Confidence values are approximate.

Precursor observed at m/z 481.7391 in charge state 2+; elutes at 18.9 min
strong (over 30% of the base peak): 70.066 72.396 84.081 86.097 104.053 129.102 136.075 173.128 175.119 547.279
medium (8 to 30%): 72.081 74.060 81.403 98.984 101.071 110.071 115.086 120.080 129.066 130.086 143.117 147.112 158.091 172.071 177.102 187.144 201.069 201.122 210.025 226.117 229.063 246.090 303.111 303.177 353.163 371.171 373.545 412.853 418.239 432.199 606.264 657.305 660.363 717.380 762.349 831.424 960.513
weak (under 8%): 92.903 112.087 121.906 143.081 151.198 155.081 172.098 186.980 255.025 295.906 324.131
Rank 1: MNGIEATAR
P(correct): 99%
Other contenders: none in contention
Modifications: none; Precursor mass error: -1.5 ppm; Matched intensity: 36%; Bond coverage: 6 of 8; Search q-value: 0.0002; Source protein: histidine kinase (NITMOv2_3271, A0A0K2GFN3); Protein positions: 1560-1568; Residues whose order the peaks leave open: A6-A8
Fragment assignments:
- 175.119: y1
- 418.239: y4
- 547.279: y5
- 660.363: y6
- 717.380: y7
- 831.424: y8
- 246.090: b2
- 303.111: b3
- 158.091: y1-NH3
- 229.063: b2-NH3
- 74.060: imm T
- 86.097: imm L/I
- 104.053: imm M
- 112.087: imm R-NH3

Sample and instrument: The sample originates from Nitrospira moscoviensis. The sample: run type: fraction series; strain: M-1; genome: NZ_CP011801.1; material: cells; medium: NOB mineral salts medium with nitrite; setting: membrane bioreactor, steady state; extract: soluble protein fraction, high pH reversed-phase fractionated; fraction: high pH fraction 2. Protein digestion was performed with trypsin. The instrument in this experiment was Q Exactive.